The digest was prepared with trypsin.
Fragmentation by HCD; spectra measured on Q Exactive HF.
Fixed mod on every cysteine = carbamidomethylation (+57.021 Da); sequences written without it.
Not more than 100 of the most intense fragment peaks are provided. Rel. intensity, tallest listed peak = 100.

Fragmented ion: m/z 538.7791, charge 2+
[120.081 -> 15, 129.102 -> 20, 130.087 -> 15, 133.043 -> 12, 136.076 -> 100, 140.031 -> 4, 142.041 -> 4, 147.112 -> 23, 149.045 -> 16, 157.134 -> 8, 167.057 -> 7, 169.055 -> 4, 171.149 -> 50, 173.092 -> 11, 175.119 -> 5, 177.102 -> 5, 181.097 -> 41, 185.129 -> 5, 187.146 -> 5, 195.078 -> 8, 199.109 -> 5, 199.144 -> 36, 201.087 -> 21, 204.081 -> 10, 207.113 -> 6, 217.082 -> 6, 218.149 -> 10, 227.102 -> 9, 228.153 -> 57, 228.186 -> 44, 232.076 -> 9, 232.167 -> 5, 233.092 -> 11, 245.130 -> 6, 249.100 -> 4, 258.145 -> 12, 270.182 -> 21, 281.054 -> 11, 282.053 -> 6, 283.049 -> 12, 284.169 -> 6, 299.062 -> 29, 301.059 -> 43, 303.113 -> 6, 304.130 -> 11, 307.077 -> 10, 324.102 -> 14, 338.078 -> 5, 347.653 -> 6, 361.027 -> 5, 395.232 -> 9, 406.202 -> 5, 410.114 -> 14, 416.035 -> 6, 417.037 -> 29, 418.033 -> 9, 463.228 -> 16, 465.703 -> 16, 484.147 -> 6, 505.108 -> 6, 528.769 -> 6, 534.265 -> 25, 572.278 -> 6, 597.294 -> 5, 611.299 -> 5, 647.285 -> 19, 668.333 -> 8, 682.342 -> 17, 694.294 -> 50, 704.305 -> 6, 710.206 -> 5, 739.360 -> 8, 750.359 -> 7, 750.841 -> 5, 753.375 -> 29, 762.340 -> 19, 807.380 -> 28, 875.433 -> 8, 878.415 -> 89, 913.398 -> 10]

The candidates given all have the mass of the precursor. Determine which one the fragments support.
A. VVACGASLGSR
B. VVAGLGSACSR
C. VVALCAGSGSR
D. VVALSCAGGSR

Candidate C. Per candidate, the matched b and y ions number 5 for A, 6 for B, 10 for C and 8 for D.

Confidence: very high, 99%
Annotation:
m/z 175.12: y1 +R
m/z 406.20: y4 +SGS
m/z 463.23: y5 +G
m/z 534.27: y6 +A
m/z 694.29: y7 +C
m/z 347.65: y7++
m/z 807.38: y8 +L
m/z 878.42: y9 +A
m/z 199.14: b2 +VV
m/z 270.18: b3 +A
m/z 171.15: a2
m/z 133.04: immonium C(cam)